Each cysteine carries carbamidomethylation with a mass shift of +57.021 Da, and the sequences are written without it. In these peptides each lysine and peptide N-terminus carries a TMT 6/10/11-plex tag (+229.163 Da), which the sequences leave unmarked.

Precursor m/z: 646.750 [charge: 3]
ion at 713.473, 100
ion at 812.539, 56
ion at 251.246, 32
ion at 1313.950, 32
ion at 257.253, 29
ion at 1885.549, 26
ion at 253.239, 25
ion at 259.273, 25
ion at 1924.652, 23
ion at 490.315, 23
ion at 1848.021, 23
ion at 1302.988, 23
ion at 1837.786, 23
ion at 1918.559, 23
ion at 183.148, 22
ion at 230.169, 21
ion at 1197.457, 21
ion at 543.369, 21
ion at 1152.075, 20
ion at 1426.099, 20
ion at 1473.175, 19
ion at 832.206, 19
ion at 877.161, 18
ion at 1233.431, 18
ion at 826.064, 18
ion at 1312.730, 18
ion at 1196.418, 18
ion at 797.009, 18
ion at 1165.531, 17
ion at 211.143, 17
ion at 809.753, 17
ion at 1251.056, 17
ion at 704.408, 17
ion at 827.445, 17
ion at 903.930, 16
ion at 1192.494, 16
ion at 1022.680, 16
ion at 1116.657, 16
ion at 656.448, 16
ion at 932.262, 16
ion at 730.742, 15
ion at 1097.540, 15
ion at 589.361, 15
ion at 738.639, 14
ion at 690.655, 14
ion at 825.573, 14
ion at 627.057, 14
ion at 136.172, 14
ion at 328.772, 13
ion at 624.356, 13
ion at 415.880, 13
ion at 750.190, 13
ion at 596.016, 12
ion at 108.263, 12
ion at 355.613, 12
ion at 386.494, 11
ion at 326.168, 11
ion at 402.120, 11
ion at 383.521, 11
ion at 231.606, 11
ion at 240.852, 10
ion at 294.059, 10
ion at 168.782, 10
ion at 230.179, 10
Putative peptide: SILLGVPLLVVDNK (99%)
Chemical formula: C85[13C]8H162N18[15N]2O23
Share of listed intensity explained: 22%
Bond coverage: 7 of 13
Protein's organism: Mytilus galloprovincialis
Order taken from the database: S1-L3, P7-L8, L9-V10, V11-D12, N13-K14
Peak assignments: y2 at 490.315; y4 at 704.408; b3 at 543.369; b4 at 656.448; b5 at 713.473; b6 at 812.539; b8 at 1022.680; whole tag at 230.169

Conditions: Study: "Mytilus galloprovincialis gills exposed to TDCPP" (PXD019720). The analysed material came from Mytilus galloprovincialis. Recorded for this sample: run type: fraction series; material: gills; mixed conditions: control, solvent control (acetone) and TDCPP 10 µg/L at 7 and 28 days; extract: high pH reversed-phase peptide fraction; fraction: fraction 8. Proteolytic enzyme: trypsin. Instrument used: LTQ Orbitrap Elite.